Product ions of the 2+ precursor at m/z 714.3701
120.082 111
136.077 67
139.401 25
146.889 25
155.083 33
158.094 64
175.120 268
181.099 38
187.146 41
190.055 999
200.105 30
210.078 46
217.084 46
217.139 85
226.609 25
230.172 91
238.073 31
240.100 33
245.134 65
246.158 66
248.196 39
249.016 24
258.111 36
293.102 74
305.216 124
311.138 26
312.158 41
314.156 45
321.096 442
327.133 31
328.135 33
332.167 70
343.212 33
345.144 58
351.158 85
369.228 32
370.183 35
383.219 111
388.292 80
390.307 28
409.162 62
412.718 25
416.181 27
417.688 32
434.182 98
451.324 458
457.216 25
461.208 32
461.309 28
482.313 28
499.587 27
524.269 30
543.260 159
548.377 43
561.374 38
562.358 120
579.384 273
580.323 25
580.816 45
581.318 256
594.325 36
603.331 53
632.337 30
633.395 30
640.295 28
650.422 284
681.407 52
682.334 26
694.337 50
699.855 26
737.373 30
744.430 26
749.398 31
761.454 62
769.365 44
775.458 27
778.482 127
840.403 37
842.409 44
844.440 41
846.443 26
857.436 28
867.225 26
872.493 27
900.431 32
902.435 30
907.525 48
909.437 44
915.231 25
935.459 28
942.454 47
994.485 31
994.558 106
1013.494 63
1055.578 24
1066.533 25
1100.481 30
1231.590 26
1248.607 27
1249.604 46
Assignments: {"b1": 190.055, "y1": 451.324, "b2": 321.096, "y3": 650.422, "y2": 579.384, "y4": 778.482, "whole tag": 305.216, "y2-NH3": 562.358, "y6": 994.558, "b3": 434.182, "ML-CO internal": 217.139, "a2": 293.102, "MLS internal": 332.167, "ML internal": 245.134, "y4-NH3": 761.454, "SEQ internal": 345.144, "y5": 907.525, "SE internal": 217.084, "MLS-H2O internal": 314.156, "y2-H2O": 561.374, "EQ internal": 258.111, "b3-CH4SO": 370.183, "EQ-H2O internal": 240.100, "MLSE internal": 461.208, "SEQ-H2O internal": 327.133, "y3-NH3": 633.395, "QA internal": 200.105, "SEQA internal": 416.181, "b4-CH4SO": 457.216}
Sequence: [Acetyl]-M[Oxidation]MLSEQAQK[TMTpro]
Estimated probability: 0.95
Modified residues: acetylation on the N-terminus, oxidation on M1 and a TMTpro tag on K9
Molecular formula: C53[13C]7H103N13[15N]2O20S2
Mass error: +9.5 ppm
Bond coverage: 8 of 8
Protein match: Rab11 family-interacting protein 2 (Rab11fip2, G3XA57)
Residues the ladder does not order: none

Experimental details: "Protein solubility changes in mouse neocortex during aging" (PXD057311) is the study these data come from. This sample is of Mus musculus origin. Sample conditions: run type: fraction series; material: neocortex; fraction: basic pH fraction 42. Enzymatic digestion was performed using trypsin. Acquisition: HCD on Orbitrap Exploris 480.